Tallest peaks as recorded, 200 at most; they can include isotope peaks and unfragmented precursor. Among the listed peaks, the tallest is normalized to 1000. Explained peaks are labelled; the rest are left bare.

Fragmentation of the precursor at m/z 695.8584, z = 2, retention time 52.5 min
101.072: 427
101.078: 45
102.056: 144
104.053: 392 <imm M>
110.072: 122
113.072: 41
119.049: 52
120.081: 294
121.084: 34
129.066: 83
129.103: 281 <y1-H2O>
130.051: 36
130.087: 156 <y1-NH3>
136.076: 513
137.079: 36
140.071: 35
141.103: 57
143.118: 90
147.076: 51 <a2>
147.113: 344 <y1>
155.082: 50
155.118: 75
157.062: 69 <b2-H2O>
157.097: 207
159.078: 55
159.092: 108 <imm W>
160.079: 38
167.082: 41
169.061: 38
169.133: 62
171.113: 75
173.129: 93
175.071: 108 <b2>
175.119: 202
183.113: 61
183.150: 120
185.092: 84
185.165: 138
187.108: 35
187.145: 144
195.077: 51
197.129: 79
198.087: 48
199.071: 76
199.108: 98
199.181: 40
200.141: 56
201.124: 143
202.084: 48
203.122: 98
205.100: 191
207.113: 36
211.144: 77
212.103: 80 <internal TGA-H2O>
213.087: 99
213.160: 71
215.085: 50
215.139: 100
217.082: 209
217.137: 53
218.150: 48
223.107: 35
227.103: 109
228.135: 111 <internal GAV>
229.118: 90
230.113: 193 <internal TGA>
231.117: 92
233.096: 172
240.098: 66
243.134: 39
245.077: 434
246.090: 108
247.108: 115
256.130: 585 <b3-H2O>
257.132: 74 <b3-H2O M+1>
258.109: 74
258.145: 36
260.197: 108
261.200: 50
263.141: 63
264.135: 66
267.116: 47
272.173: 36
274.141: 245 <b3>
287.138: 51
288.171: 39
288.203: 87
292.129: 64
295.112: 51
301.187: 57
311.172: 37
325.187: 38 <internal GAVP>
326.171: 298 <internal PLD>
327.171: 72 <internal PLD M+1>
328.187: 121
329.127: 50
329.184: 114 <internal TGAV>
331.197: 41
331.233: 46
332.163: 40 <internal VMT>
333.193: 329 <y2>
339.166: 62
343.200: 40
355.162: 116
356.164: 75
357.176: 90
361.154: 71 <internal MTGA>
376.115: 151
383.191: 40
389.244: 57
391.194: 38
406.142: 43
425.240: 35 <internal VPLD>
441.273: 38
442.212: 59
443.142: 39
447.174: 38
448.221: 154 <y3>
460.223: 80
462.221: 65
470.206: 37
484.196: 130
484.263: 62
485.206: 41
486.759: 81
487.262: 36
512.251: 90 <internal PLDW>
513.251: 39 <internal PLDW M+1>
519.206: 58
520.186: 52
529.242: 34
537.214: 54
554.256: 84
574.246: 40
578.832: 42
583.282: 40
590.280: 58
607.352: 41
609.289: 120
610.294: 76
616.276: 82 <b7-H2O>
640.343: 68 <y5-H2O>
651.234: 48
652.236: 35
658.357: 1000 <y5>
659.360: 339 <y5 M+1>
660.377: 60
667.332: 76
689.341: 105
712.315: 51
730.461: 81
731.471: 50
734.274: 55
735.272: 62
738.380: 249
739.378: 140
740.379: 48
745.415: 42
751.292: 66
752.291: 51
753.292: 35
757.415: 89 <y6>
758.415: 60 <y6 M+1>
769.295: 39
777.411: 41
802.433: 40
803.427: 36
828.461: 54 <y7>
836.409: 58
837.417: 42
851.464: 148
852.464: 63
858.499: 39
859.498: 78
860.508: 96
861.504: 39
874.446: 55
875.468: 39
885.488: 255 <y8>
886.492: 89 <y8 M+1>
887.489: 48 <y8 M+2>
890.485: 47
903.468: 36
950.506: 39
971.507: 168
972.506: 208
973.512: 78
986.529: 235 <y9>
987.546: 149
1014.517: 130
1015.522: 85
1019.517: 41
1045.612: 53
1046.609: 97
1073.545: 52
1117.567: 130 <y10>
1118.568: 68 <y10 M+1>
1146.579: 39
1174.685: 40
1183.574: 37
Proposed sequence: SSVMTGAVPLDWK (prob. 0.99)
Mods: none; Calculated monoisotopic mass: 1389.6962 Da; Error: +4.3 ppm; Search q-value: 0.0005; Specificity: one end was not made by the enzyme; Order not fixed by the main ion series: P9-L10

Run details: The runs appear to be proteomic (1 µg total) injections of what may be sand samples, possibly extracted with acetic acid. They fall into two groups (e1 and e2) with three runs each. The protease used was trypsin. The technique used to fragment the peptides was HCD.